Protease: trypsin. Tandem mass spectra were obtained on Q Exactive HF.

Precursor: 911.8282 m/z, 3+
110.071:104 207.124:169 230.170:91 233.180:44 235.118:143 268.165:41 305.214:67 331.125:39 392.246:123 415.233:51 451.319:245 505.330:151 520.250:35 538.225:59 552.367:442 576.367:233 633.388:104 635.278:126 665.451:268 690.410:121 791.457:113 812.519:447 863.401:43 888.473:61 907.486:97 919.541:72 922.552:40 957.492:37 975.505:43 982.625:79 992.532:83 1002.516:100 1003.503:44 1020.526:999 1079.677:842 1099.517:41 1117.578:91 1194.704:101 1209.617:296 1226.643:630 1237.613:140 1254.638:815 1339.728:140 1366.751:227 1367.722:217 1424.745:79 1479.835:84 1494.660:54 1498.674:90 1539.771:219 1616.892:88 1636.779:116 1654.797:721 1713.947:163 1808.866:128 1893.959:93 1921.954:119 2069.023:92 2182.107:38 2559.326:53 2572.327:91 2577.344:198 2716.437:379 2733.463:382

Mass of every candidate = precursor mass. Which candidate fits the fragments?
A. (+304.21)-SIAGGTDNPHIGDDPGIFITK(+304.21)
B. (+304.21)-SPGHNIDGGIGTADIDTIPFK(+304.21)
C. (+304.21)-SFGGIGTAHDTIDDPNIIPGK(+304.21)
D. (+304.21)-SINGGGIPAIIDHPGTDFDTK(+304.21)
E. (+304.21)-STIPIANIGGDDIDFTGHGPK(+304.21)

(A)
Matched ions (b and y): 28 for A, 2 for B, 2 for C, 5 for D and 2 for E.

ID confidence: high, 99%
Labelled peaks:
451.32  y1
552.37  y2
665.45  y3
812.52  y4
982.63  y6
1079.68  y7
1194.70  y8
1366.75  y10
1479.84  y11
1616.89  y12
1713.95  y13
392.25  b1
505.33  b2
576.37  b3
633.39  b4
690.41  b5
791.46  b6
1020.53  b8
1117.58  b9
1254.64  b10
1367.72  b11
1424.75  b12
1539.77  b13
1654.80  b14
1808.87  b16
1921.95  b17
2069.02  b18
2182.11  b19
888.47  b7-18
1002.52  b8-18
1003.50  b8-17
1237.61  b10-17
1636.78  b14-18
992.53  a8
1226.64  a10
1339.73  a11
1893.96  a17
2733.46  precursor
207.12  int PH-28
235.12  int PH
268.17  int PGI
331.13  int TDN
415.23  int PGIF
520.25  int PHIGD
635.28  int PHIGDD
110.07  imm H
305.21  tag ion